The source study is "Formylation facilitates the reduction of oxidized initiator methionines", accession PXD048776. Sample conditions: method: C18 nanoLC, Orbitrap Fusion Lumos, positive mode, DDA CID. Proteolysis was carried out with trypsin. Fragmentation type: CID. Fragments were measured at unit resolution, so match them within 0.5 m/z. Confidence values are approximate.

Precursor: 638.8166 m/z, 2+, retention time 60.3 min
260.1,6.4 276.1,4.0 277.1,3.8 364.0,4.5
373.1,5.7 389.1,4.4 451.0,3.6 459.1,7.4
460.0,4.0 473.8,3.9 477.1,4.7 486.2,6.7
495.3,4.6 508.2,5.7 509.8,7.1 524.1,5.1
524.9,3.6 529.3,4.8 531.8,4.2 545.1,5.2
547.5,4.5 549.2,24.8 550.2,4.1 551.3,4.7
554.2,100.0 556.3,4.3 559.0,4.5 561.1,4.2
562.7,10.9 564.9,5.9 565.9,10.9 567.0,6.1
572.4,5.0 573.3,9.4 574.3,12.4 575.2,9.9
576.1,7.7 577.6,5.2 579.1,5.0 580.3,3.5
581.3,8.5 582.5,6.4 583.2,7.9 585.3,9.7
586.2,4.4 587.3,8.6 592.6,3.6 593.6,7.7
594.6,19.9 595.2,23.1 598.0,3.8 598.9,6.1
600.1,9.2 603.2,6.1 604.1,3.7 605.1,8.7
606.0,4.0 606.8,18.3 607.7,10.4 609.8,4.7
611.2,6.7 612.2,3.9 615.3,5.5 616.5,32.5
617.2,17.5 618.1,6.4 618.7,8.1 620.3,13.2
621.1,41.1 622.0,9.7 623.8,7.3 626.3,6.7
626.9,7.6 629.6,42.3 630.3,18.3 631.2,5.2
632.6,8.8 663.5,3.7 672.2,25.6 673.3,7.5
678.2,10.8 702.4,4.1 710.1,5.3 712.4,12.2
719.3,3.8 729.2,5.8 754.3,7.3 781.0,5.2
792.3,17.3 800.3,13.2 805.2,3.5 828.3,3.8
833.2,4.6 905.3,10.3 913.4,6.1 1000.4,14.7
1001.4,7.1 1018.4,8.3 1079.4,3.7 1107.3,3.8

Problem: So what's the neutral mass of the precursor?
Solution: 1275.619 Da, the result of (m/z minus 1.00728) times 2.

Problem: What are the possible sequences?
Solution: M(+15.99)ESIQPWIEK [99%]

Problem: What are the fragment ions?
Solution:
629.6 → p-18^2
672.2 → y5
1000.4 → y8
800.3 → y6
605.1 → b5
587.3 → b5-18
673.3 → y5 M+1
459.1 → b4-18
913.4 → y7
477.1 → b4
364.0 → b3
389.1 → y3
606.0 → b5 M+1
276.1 → y2

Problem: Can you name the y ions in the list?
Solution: y2, y3, y5, y6, y7 and y8.

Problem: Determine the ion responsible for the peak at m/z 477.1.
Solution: The identity of the m/z 477.1 peak is b4: the first 4 residues (MESI), charge 1+.

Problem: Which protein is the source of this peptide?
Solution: Type IV methyl-directed restriction enzyme EcoKMcrB subunit (mcrB, P15005), residues 1 to 10.

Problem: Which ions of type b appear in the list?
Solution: b3, b4 and b5.